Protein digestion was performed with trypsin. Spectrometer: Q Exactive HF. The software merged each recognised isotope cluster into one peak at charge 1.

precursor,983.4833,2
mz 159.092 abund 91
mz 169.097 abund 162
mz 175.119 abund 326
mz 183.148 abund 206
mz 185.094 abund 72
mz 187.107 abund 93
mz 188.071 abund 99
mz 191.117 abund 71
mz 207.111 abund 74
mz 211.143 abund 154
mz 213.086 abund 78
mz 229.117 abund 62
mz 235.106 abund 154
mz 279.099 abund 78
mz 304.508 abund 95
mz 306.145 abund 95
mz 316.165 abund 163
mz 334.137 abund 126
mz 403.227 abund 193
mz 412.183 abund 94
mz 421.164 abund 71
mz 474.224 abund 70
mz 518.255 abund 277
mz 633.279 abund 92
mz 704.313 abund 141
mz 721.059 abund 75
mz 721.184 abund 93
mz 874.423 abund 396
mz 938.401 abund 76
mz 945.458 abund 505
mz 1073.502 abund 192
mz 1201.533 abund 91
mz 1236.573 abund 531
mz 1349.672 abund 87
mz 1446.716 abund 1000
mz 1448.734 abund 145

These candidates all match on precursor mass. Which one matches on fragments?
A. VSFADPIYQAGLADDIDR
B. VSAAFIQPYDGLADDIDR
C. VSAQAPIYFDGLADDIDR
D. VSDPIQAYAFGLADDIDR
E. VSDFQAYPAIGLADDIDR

VSFADPIYQAGLADDIDR, candidate A. Matched b and y fragment ions: 12 for A, 8 for B, 8 for C, 9 for D and 8 for E.

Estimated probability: 99%
Explained peaks:
y1: 175.119
y3: 403.227
y4: 518.255
y5: 633.279
y6: 704.313
y8: 874.423
y9: 945.458
y10: 1073.502
y11: 1236.573
y12: 1349.672
y13: 1446.716
b2: 187.107
b2-18: 169.097
b3-18: 316.165
int PI-28: 183.148
int SF-28: 207.111
int PI: 211.143
int DP: 213.086
int DI: 229.117
int SF: 235.106
int SFA: 306.145
int FAD: 334.137